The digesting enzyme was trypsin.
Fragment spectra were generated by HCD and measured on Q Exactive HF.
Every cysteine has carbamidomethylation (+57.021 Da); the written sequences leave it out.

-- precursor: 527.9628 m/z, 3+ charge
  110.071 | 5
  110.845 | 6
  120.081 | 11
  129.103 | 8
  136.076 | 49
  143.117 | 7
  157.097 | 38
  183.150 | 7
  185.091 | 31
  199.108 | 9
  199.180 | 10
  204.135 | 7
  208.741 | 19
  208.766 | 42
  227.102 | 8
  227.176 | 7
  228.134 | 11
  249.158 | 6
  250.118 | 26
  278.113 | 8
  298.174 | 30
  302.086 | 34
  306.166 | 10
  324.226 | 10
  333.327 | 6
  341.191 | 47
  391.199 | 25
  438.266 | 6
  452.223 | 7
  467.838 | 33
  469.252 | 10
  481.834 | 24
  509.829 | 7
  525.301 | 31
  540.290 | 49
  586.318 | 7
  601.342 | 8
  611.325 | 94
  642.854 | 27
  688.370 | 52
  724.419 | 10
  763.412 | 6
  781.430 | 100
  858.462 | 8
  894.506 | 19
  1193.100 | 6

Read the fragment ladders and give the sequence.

Precursor record: m/z 527.9628 | charge 3+ | neutral mass 1580.867 Da.

In the y series, reading runs from the C-terminus and begins at water plus a proton (19.018):
y2 204.135: +185.117 = a mass that would fit G + K
y3 341.191: +137.056 = H
y4 469.252: +128.061 = Q
y5 540.290: +71.038 = A
y6 611.325: +71.035 = A
y7 724.419: +113.094 = L/I
y8 781.430: +57.011 = G
y9 894.506: +113.076 = L/I
From the final y ion to the full peptide (MH+): 687.37 = residues not identified by this step

b ladder as read from the N-terminus, with a proton (1.007) as the base:
b2 185.091: +184.084 = a mass that would fit P + S
b3 298.174: +113.083 = L/I
b5 525.301: +227.127 = a mass that would fit A + R, or L/I + N, or Q + V
b6 688.370: +163.069 = Y
b8 858.462: +170.092 = a mass that would fit A + V, or G + L/I

Result: [184.084]L[227.127]YLGLAAQH[185.117], incomplete where a mass is shown. Each L may be isoleucine.

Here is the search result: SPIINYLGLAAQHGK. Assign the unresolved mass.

184.084 Da is SP, whose residues add up to 184.085.
227.127 Da is IN, whose residues add up to 227.127.
185.117 Da is GK, whose residues add up to 185.116.
The peptide's calculated mass is 1580.867 Da.

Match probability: 0.99
Peak identities: 110.071 [H immonium] | 129.103 [y1-18] | 136.076 [Y immonium] | 157.097 [a2] | 185.091 [b2] | 199.180 [int(II-28)] | 204.135 [y2] | 227.176 [int(II)] | 228.134 [int(IN)] | 250.118 [int(NY-28)] | 278.113 [int(NY)] | 298.174 [b3] | 306.166 [y6^2] | 324.226 [int(PII)] | 341.191 [y3] | 391.199 [int(INY)] | 452.223 [y4-17] | 469.252 [y4] | 525.301 [b5] | 540.290 [y5] | 586.318 [y11^2] | 611.325 [y6] | 642.854 [y12^2] | 688.370 [b6] | 724.419 [y7] | 781.430 [y8] | 858.462 [b8] | 894.506 [y9]